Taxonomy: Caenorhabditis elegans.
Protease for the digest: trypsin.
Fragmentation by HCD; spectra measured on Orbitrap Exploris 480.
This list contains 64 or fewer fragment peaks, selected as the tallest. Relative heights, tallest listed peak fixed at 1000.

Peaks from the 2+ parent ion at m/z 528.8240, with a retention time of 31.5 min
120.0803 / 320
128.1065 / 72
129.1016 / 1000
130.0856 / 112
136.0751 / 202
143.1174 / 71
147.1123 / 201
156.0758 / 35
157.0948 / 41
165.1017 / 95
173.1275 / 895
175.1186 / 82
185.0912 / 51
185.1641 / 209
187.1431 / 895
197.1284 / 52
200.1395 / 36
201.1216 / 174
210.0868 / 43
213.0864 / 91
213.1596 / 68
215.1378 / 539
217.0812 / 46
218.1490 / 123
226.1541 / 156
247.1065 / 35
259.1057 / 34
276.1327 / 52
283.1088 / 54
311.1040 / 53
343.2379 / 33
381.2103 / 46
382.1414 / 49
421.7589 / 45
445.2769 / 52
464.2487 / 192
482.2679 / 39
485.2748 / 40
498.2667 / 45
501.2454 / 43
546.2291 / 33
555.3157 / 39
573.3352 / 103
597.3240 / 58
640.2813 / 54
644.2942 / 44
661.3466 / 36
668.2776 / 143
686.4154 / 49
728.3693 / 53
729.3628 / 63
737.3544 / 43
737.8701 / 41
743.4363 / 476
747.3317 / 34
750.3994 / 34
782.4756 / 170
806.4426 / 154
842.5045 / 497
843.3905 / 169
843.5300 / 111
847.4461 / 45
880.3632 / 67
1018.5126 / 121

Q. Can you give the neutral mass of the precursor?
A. M = (m/z − 1.00728) × 2 = 1055.633 Da.

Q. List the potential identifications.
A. TLVGIQQAVK (confidence 90%); TLVGIQQVAK (confidence 5%)

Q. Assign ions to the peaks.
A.
* 147.11 = y1 +K
* 445.28 = y4 +QAV
* 573.34 = y5 +Q
* 686.42 = y6 +I
* 743.44 = y7 +G
* 842.50 = y8 +V
* 421.76 = y8^2
* 215.14 = b2 +TL
* 129.10 = y1-18
* 130.09 = y1-17
* 197.13 = b2-18
* 187.14 = a2